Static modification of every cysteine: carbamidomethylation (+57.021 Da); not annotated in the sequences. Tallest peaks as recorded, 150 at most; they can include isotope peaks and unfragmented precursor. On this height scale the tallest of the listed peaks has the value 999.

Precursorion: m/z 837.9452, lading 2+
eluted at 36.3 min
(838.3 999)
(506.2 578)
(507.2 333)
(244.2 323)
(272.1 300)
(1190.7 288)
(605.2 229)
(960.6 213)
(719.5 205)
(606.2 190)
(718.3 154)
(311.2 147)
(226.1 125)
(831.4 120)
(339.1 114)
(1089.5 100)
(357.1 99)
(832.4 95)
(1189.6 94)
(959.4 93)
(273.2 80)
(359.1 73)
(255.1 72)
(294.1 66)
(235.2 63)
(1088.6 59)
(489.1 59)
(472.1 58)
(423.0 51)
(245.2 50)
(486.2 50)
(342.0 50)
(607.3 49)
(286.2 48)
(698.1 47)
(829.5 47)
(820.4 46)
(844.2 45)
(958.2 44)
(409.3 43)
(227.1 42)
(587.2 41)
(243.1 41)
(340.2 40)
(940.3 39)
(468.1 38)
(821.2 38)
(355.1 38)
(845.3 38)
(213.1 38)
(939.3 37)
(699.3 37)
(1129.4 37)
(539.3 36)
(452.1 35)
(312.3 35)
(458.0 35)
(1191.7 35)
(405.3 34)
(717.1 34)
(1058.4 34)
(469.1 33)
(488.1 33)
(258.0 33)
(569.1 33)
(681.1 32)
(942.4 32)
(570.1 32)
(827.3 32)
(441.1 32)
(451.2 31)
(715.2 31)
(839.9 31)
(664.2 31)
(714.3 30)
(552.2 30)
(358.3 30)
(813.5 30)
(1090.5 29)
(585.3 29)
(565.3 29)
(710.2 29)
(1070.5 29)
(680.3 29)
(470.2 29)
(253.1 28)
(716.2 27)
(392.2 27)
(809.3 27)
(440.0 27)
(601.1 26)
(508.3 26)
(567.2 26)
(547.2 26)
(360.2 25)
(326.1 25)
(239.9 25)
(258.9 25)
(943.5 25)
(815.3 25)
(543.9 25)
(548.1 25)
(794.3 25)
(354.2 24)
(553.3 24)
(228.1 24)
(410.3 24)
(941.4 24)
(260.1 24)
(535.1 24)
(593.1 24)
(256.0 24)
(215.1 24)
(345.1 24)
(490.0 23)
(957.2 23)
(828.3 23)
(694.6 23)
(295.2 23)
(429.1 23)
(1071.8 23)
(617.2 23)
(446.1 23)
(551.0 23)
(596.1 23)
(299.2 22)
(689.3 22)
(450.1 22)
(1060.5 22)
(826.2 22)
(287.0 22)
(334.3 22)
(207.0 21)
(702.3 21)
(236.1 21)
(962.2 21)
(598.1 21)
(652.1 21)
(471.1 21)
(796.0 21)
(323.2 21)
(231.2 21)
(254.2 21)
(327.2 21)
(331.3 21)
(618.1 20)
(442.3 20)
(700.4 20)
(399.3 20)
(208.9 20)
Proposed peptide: ENIETEQLIVPHPR
Est. probability: 0.99
Modifications: none
Calculated monoisotopic mass: 1673.8737 Da
Precursor error: +1.3 ppm
Explained intensity: 31%
Bonds covered: 11 of 13
Neutral mass: 1673.876 Da
Stretches of unproven order: E1-N2, P13-R14
Fragment ions: 272.1 y2, 409.3 y3, 506.2 y4, 605.2 y5, 718.3 y6, 831.4 y7, 959.4 y8, 1088.6 y9, 1189.6 y10, 244.2 b2, 357.1 b3, 486.2 b4, 844.2 b7, 255.1 y2-NH3, 489.1 y4-NH3, 226.1 b2-H2O, 339.1 b3-H2O, 468.1 b4-H2O, 698.1 b6-H2O, 827.3 b7-NH3, 939.3 b8-H2O, 358.3 b3 isotope, 490.0 y4-NH3 isotope

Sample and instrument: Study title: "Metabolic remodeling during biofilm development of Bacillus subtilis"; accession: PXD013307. Species of origin: Bacillus subtilis subsp. subtilis NCIB 3610 = ATCC 6051 = DSM 10. Sample conditions: strain: NCIB 3610; material: pellicle biofilm cells; time: 32 h. enzyme=trypsin. For these spectra the fragmentation method was HCD. The fragment scans are low resolution (about ±0.5 m/z).